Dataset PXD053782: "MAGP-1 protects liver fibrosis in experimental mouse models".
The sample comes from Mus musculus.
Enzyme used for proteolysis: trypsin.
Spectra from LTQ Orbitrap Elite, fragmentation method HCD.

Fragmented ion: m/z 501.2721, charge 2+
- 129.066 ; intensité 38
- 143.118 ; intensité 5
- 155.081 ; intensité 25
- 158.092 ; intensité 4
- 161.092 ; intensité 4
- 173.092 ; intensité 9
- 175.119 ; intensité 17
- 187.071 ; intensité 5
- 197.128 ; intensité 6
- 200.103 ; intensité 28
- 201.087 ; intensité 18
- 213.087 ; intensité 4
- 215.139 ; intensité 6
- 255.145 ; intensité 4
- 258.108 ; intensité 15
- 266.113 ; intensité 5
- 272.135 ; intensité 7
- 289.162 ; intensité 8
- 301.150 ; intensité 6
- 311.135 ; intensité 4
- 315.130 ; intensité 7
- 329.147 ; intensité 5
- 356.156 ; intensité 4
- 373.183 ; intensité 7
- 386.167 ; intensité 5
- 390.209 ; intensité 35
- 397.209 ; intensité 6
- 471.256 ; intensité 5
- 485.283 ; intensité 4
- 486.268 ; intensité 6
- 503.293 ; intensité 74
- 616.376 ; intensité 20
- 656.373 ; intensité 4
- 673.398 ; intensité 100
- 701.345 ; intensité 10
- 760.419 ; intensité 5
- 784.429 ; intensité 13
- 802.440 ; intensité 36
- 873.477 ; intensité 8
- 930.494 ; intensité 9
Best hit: AGAEGILTNR, 99%
Mods: none; Elemental formula: C41H72N14O15; Monoisotopic mass: 1000.5302 Da; Precursor error: -0.5 ppm; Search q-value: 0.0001; Protein's organism: Mus musculus; Neutral mass: 1000.530 Da; Order taken from the database: none
Fragment matches:
129.066	b2
158.092	y1-NH3
173.092	internal-AE-CO
175.119	y1
187.071	internal-EG
197.128	internal-LT-H2O
200.103	b3
201.087	internal-AE
215.139	internal-LT
258.108	internal-GAE
272.135	y2-NH3
289.162	y2
301.150	a4
311.135	b4-H2O
315.130	internal-GAEG
329.147	b4
373.183	y3-NH3
386.167	b5
390.209	y3
485.283	y4-H2O
486.268	y4-NH3
503.293	y4
616.376	y5
656.373	y6-NH3
673.398	y6
784.429	y7-H2O
802.440	y7
873.477	y8
930.494	y9